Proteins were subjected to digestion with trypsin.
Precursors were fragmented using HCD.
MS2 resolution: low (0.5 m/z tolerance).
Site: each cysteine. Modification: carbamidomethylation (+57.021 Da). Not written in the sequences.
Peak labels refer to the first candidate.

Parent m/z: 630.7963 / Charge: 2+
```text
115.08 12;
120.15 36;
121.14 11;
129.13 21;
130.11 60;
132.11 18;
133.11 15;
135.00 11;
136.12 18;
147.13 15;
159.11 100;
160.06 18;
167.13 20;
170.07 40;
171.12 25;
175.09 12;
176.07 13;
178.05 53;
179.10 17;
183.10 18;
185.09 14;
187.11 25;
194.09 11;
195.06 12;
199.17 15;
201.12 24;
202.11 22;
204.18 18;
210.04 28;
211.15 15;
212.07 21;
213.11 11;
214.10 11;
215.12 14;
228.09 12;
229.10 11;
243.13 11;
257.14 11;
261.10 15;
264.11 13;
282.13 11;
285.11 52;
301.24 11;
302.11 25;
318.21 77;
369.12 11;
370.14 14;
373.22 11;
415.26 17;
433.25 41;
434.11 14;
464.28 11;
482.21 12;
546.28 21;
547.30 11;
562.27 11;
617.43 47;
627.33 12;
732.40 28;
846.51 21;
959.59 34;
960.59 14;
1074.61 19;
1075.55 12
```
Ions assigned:
- 147.13: y(1)
- 204.18: y(2)
- 261.10: y(3)
- 318.21: y(4)
- 433.25: y(5)
- 546.28: y(6)
- 617.43: y(7)
- 732.40: y(8)
- 846.51: y(9)
- 959.59: y(10)
- 1074.61: y(11)
- 302.11: b(2)
- 415.26: b(3)
- 129.13: y(1)-H2O
- 130.11: y(1)-NH3
- 187.11: y(2)-NH3
- 243.13: y(3)-H2O
- 301.24: y(4)-NH3
- 627.33: b(5)-NH3
- 434.11: y(5) M+1
- 960.59: y(10) M+1
- 1075.55: y(11) M+1
What it could be:
* WDLNDALDGGGK - near certain
Modified residues: none
Chemical formula: C54H81N15O20
Monoisotopic mass: 1259.5782 Da
Explained intensity: 40%
Backbone bonds with an ion: 11 of 11
Cleavage: one end was not made by the enzyme